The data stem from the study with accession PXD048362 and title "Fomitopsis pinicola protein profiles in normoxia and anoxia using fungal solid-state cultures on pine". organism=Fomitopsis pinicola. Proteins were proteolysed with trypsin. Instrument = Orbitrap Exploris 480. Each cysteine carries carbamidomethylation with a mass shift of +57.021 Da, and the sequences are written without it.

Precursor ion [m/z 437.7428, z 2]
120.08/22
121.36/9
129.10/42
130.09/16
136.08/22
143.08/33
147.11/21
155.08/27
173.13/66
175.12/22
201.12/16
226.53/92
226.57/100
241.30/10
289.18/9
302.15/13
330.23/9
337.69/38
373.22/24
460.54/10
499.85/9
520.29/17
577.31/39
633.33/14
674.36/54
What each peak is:
y1 175.12
y3 373.22
y4 520.29
y5 577.31
y6 674.36
y6++ 337.69
b2 201.12
a2 173.13
int PG 155.08
int PGF 302.15
F immonium 120.08
Interpretation: SLPGFPTR, very high
Chemical formula: C40H63N11O11
Calculated monoisotopic mass: 873.4709 Da
Intensity explained: 46%
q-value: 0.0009
Precursor neutral mass: 873.471 Da
Residues whose order the peaks leave open: S1-L2, P6-T7